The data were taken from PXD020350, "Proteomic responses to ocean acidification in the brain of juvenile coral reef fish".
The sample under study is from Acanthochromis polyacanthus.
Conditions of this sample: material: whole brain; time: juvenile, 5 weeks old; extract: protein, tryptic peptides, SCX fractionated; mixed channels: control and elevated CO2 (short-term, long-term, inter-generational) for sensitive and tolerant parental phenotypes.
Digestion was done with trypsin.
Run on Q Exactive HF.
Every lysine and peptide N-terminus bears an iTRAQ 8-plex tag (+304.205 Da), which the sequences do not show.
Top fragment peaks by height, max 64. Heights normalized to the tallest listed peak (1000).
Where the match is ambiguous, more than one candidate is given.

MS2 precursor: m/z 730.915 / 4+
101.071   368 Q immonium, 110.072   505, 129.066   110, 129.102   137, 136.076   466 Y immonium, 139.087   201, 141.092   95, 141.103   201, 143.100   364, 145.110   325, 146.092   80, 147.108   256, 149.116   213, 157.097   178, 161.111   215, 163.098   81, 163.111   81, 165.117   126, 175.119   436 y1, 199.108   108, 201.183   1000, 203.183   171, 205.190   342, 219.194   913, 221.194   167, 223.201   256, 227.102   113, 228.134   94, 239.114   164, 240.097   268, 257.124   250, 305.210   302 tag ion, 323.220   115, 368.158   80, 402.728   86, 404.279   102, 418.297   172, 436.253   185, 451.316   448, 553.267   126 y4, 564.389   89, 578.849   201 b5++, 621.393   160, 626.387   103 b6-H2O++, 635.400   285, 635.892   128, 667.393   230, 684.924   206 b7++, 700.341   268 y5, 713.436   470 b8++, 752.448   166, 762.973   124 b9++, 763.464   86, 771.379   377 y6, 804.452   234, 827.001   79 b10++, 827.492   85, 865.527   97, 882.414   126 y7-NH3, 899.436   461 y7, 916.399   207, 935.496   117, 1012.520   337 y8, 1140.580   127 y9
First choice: KFANSLVGVQQQLQAFNTYR (confident)
Formula: C118[13C]14H210N36[15N]2O36 | Calculated monoisotopic mass: 2919.6180 Da | Matched intensity: 31% | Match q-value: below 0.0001 | Observed mass: 2919.631 Da | Residues whose order the peaks leave open: K1-S5, L6-V7, N17-Y19